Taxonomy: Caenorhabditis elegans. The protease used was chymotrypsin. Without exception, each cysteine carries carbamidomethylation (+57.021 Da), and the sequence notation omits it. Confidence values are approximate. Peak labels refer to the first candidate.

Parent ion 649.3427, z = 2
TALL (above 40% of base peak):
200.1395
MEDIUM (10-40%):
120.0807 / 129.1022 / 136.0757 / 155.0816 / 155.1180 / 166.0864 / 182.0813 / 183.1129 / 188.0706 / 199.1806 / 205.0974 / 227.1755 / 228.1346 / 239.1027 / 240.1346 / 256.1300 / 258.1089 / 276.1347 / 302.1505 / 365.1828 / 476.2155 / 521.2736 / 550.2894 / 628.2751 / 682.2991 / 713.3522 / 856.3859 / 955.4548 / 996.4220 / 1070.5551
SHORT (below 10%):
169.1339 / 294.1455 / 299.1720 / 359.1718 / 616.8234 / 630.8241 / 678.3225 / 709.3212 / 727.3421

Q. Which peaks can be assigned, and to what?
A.
m/z 182.0813: y1
m/z 239.1027: y2
m/z 550.2894: y5
m/z 713.3522: y6
m/z 1070.5551: y10
m/z 228.1346: b2
m/z 299.1720: b3
m/z 200.1395: a2
m/z 136.0757: immonium Y

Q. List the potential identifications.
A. NIATGKYPTIGY, high, 99%

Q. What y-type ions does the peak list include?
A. y1, y2, y5, y6 and y10.